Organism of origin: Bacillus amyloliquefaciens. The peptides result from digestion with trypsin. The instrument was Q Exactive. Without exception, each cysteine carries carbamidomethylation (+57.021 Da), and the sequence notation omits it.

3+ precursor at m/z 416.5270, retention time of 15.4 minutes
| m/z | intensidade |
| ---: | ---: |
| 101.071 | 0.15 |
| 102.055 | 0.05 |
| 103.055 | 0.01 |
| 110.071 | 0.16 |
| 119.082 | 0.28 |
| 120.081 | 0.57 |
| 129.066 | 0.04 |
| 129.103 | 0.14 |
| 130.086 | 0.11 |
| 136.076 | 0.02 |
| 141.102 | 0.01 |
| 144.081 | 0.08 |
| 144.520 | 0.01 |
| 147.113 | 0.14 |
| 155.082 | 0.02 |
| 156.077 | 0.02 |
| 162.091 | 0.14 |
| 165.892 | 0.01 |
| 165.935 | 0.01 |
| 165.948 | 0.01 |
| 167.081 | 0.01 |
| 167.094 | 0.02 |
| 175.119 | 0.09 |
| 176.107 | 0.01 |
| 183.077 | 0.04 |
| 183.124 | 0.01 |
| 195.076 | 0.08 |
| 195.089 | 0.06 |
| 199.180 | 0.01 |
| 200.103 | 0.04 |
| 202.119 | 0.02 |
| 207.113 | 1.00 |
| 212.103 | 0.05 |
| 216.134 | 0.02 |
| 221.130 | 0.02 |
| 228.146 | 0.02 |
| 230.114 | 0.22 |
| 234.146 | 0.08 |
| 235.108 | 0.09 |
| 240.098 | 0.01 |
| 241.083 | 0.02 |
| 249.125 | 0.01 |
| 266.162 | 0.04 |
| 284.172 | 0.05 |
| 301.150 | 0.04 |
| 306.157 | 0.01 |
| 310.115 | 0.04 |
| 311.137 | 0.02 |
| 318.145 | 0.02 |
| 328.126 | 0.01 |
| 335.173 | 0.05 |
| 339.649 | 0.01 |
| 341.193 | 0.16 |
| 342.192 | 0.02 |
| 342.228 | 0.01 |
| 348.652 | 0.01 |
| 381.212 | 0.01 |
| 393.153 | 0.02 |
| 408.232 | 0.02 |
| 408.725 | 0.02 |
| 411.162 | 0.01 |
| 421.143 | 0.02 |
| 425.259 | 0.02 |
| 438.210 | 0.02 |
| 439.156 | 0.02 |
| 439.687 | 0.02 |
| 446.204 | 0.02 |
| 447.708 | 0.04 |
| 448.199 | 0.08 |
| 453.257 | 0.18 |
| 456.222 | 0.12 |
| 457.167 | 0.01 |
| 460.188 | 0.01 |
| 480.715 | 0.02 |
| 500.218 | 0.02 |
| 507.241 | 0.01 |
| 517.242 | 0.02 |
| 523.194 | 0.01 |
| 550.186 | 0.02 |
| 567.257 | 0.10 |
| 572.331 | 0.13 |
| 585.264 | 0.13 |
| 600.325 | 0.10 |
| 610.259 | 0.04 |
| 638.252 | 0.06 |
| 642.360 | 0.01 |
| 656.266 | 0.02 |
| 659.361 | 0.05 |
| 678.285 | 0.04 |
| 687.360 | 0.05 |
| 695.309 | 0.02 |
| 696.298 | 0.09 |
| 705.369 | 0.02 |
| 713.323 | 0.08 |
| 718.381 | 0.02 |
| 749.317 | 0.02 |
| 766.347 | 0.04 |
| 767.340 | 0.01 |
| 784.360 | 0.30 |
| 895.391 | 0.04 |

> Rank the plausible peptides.
SFTQAQEDGHK
Est. probability: 99%

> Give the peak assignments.
immonium Q (101.071), immonium E (102.055), immonium H (110.071), immonium F (120.081), y1-H2O (129.103), y1-NH3 (130.086), y1 (147.113), int GH-CO (167.094), int GH (195.089), int QA (200.103), int TQ-CO (202.119), a2 (207.113), int TQ-H2O (212.103), int FT-CO (221.130), int TQ (230.114), b2 (235.108), int FT (249.125), y2-H2O (266.162), y2 (284.172), int TQA (301.150), int DGH (310.115), b3-H2O (318.145), y3 (341.193), y6-NH3++ (348.652), y4-H2O (438.210), int EDGH (439.156), b4-H2O (446.204), y8-H2O++ (447.708), y8-NH3++ (448.199), y4 (456.222), y9++ (507.241), b5-H2O (517.242), y5-H2O (567.257), y5 (585.264), y6-H2O (695.309), y6-NH3 (696.298), y6 (713.323), y7-H2O (766.347), y7-NH3 (767.340), y7 (784.360), y8-NH3 (895.391)
Probable co-eluting peptide: RAPQFSK/2 at m/z 417.23, with b2 (228.146), y2 (234.146), y3 (381.212), b4 (453.257), b5 (600.325), b6 (687.360)